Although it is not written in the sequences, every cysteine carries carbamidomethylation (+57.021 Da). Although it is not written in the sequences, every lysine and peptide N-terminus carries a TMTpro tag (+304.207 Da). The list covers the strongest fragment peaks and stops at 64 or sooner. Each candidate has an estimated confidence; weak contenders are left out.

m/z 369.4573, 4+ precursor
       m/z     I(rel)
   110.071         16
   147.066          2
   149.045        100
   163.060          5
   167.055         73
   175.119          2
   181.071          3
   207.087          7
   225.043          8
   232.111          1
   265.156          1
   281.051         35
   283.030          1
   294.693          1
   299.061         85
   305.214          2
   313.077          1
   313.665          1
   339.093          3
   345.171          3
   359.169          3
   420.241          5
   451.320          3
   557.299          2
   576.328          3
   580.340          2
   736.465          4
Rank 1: DHCVAHK - 0.90
PTMs: only the fixed ones; Formula: C51[13C]14H105N15[15N]4O17S; Mass error: -0.5 ppm; Explained intensity: 9%; Cleavages seen: 5 of 6; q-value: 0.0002; From protein: Cytochrome b-c1 complex subunit 6, mitochondrial (Uqcrh, Q5M9I5); Taxon: Rattus norvegicus; Residues the ladder does not order: V4-A5
Matched peaks: 110.07 [immonium H], 294.69 [y2^2+], 305.21 [whole tag], 359.17 [b3^2+], 420.24 [b1], 451.32 [y1], 557.30 [b2]

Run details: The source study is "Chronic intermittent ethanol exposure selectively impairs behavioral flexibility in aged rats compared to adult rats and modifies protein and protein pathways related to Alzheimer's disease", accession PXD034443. Organism: Rattus norvegicus. Experimental condition: material: hippocampus; time: aged (70 weeks old at start); tmt mix: ethanol gavage and water gavage rats; fraction: 23. Protease: trypsin. MS used: Q Exactive HF.